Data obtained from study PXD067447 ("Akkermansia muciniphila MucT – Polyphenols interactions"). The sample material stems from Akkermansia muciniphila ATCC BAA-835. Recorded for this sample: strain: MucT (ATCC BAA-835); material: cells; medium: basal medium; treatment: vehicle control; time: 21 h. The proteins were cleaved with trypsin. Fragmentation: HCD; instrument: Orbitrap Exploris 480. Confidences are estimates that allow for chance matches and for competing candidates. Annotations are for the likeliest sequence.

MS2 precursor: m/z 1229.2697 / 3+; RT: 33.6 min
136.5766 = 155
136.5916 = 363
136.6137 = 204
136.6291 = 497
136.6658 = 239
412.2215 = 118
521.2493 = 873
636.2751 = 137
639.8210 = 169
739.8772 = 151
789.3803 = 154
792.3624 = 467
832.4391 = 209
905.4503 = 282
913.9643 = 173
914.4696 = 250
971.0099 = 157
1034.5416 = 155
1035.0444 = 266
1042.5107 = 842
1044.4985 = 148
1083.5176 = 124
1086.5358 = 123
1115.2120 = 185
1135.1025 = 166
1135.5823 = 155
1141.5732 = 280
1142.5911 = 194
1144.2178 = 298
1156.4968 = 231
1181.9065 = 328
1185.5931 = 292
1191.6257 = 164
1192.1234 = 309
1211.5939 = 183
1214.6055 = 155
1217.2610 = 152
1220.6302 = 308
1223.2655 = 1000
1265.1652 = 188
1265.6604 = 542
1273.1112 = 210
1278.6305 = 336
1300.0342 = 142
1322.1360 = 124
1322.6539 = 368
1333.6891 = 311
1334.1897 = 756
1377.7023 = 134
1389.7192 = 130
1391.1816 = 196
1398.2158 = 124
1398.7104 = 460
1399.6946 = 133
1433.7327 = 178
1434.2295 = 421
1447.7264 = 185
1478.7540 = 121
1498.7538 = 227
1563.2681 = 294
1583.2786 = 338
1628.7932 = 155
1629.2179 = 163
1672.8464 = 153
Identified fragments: 521.2493 [y5], 636.2751 [y6 +D], 792.3624 [y8 +GV], 905.4503 [y9 +L], 1042.5107 [y10 +H], 1141.5732 [y11 +V], 1278.6305 [y12 +H], 639.8210 [y12²⁺], 1377.7023 [y13 +V], 1478.7540 [y14 +T], 739.8772 [y14²⁺], 832.4391 [y16²⁺ +GK], 913.9643 [y17²⁺ +Y], 1034.5416 [y20²⁺ +GAL], 1192.1234 [y23²⁺ +N(+0.98)SL], 1265.6604 [y24²⁺ +F], 1334.1897 [y25²⁺ +H], 1398.7104 [y26²⁺ +E], 1434.2295 [y27²⁺ +A], 1498.7538 [y28²⁺ +E], 1563.2681 [y29²⁺ +E], 1628.7932 [y30²⁺ +M], 1144.2178 [y32³⁺ +SS], 1181.9065 [y33³⁺ +L], 1156.4968 [b11], 1273.1112 [b24²⁺], 1322.6539 [b25²⁺ +V], 1391.1816 [b26²⁺ +H], 1447.7264 [b27²⁺ +L], 1583.2786 [b30²⁺ +GVD], 1389.7192 [y26-H2O²⁺], 412.2215 [b5-H2O], 1223.2655 [parent-H2O³⁺], 914.4696 [y17²⁺+i], 1035.0444 [y20²⁺+i]
Likeliest peptide: AALSSMEEAEHFN(+0.98)SLGALYGKTVHVHLGVDTGMGR (prob. 45%); alternatively AALSSMEEAEHFNSLGALYGKTVHVHLGVDTGMGR with an M+1 precursor (prob. 10%)
The 1 Da shift has two readings: isotope or deamidation.
Observed mass: 3684.787 Da